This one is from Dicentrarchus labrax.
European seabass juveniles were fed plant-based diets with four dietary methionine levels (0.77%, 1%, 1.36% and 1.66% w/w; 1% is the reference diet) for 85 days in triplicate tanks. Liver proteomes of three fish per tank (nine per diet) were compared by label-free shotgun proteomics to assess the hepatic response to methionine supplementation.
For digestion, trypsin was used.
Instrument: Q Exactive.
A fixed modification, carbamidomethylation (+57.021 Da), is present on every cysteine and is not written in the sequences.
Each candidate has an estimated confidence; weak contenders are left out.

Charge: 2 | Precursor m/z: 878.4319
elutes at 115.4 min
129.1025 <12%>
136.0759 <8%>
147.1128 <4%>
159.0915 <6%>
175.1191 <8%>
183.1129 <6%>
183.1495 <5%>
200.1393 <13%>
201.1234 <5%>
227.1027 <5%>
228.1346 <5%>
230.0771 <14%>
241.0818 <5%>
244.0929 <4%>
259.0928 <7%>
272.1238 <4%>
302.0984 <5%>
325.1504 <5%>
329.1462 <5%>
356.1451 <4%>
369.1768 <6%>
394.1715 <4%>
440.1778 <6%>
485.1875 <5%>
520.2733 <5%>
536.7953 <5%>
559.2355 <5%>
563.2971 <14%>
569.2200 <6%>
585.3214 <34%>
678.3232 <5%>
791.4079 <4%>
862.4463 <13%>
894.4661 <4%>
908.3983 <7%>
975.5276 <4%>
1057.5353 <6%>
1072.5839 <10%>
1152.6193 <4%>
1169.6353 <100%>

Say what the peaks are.
175.1191 (y1 +R); 563.2971 (y5); 678.3232 (y6 +D); 791.4079 (y7 +I); 862.4463 (y8 +A); 975.5276 (y9 +I); 1072.5839 (y10 +P); 536.7953 (y10++); 1169.6353 (y11 +P); 585.3214 (y11++); 302.0984 (b3 +GDE); 1152.6193 (y11-NH3); 569.2200 (b6-H2O); 241.0818 (int(EE-H2O)); 259.0928 (int(EE))

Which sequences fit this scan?
#1 GDEEGVPPIAIDMSGIR (high, 99%)

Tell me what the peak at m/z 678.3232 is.
Identity of m/z 678.3232: y6 - the last 6 residues (DMSGIR), charge 1+.

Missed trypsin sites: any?
No missed sites.

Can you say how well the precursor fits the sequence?
The expected m/z is 878.4327, making the error -0.9 ppm.

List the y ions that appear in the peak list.
y1, y5, y6, y7, y8, y9, y10 and y11.